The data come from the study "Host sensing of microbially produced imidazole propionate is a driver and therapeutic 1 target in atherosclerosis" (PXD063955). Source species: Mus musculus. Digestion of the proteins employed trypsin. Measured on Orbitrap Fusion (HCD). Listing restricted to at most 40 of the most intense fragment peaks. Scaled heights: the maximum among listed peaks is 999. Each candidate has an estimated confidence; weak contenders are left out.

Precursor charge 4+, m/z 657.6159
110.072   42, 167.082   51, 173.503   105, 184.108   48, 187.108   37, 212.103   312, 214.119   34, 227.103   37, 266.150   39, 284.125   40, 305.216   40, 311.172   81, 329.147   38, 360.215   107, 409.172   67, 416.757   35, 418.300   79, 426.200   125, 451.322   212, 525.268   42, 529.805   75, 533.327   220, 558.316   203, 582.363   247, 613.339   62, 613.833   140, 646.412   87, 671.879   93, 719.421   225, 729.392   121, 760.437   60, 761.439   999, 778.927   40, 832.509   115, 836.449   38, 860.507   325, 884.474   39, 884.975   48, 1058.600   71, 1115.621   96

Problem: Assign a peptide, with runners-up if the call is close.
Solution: [TMTpro]-LDIDVPNVDVQGPELHMK[TMTpro]
P(correct): 99%

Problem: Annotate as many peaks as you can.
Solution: b4 761.439; b5 860.507; PN internal 212.103; y2 582.363; y3 719.421; b2 533.327; y1 451.322; y7(2+) 558.316; y8-NH3(2+) 613.833; DVPN internal 426.200; y10(2+) 729.392; y4 832.509; y3(2+) 360.215; y7 1115.621; y9(2+) 671.879; b3 646.412; VPN internal 311.172; b1 418.300; y6(2+) 529.805; y6 1058.600; y8-H2O(2+) 613.339; y13(2+) M+1 884.975; PN-CO internal 184.108; PNVDV internal 525.268; immonium H 110.072; whole tag 305.216; y11(2+) 778.927; GPE internal 284.125; y13(2+) 884.474; NVD internal 329.147; PE internal 227.103; y4(2+) 416.757; NV internal 214.119